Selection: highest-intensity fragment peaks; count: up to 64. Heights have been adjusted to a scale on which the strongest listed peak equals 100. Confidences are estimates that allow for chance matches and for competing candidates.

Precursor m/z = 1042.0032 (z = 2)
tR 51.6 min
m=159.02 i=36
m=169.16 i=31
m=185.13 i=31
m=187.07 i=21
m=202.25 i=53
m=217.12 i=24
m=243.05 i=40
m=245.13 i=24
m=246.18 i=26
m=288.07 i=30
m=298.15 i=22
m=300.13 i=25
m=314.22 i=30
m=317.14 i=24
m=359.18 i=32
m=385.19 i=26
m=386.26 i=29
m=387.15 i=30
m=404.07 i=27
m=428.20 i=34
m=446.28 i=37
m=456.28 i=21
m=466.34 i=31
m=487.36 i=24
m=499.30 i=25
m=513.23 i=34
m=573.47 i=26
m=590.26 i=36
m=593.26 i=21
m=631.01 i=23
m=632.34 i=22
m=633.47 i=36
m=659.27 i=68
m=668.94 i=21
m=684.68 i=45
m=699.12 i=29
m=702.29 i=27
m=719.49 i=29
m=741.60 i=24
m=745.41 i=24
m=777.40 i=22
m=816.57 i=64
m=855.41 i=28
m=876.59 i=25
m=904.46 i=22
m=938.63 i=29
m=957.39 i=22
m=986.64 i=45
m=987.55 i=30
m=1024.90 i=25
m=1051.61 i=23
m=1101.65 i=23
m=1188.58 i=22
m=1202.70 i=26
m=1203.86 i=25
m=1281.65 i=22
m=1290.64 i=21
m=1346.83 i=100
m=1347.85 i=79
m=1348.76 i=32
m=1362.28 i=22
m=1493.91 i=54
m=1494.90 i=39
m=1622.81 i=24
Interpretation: NSDSWFGSSEGIALADSIVK (confident)
Molecular formula: C91H139N23O33
Calculated mass: 2081.9906 Da
Precursor error: +0.6 ppm
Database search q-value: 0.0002
Species: Ruminiclostridium cellulolyticum
Measured neutral mass: 2081.992 Da
Order not fixed by the main ion series: N1-S2, G7-S8, S9-E10, G11-I12, A15-D16, V19-K20
Assignments: 246.18 -> y(2)+ +VK, 359.18 -> y(3)+ +I, 446.28 -> y(4)+ +S, 632.34 -> y(6)+ +AD, 745.41 -> y(7)+ +L, 816.57 -> y(8)+ +A, 986.64 -> y(10)+ +GI, 1202.70 -> y(12)+ +SE, 1346.83 -> y(14)+ +GS, 1493.91 -> y(15)+ +F, 202.25 -> b(2)+ +NS, 317.14 -> b(3)+ +D, 404.07 -> b(4)+ +S, 590.26 -> b(5)+ +W, 185.13 -> b(2)-NH3+, 300.13 -> b(3)-NH3+, 386.26 -> b(4)-H2O+, 387.15 -> b(4)-NH3+, 719.49 -> b(6)-H2O+, 777.40 -> b(7)-NH3+, 159.02 -> imm W, 987.55 -> y(10)+ isotope, 1347.85 -> y(14)+ isotope, 1494.90 -> y(15)+ isotope

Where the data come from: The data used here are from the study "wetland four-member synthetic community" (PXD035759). Experimental condition: organism: Ruminiclostridium cellulolyticum + Desulfovibrio vulgaris + Methanospirillum hungatei + Methanosaeta concilii; strain: H10 + Hildenborough + JF-1 + GP6; material: cells (quad-culture cell pellet); medium: modified VM medium with 10 g/L cellulose. Enzyme: trypsin. Recorded with HCD fragmentation (instrument: LTQ Orbitrap Elite). MS2 resolution: low (0.5 m/z tolerance).